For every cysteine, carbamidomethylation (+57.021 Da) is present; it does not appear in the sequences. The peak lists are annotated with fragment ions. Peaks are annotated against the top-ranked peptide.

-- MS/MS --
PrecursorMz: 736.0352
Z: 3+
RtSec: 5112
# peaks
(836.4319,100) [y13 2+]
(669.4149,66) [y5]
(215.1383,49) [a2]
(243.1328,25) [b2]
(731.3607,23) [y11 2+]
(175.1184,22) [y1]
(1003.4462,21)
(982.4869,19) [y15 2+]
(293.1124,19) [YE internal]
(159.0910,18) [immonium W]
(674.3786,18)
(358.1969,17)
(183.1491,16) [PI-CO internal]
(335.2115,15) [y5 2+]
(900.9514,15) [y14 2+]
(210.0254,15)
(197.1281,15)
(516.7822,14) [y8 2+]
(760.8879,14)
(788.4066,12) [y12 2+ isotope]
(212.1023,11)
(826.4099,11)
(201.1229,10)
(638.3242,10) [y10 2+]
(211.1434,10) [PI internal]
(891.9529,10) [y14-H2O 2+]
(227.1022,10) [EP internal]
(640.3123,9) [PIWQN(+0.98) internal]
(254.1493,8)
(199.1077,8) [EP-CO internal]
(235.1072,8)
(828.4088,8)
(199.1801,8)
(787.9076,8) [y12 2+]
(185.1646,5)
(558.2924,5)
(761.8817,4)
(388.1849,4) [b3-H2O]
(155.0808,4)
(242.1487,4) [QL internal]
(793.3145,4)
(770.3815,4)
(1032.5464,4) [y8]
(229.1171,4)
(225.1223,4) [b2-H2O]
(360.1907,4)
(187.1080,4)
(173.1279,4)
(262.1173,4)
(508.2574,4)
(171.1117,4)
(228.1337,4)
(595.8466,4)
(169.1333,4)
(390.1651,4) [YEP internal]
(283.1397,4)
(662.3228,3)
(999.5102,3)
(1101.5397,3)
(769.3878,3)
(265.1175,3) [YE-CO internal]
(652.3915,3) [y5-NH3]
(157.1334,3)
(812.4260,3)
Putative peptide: ELYEPIWQN(+0.98)FTDPQLRR (prob. 0.85) or ELYEPIWQ(+0.98)NFTDPQLRR (prob. 0.15)
The fragments leave the site open.
Modifications: deamidation on N9
Intensity explained: 67%
Species: Homo sapiens

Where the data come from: The sample comes from Homo sapiens. Experimental condition: material: lung tissue; clinical group: lung adenocarcinoma tumor; method: nanoLC-MS/MS, Q Exactive Plus, data-dependent, label-free. Peptides were generated by digestion with trypsin. Precursors were fragmented using HCD.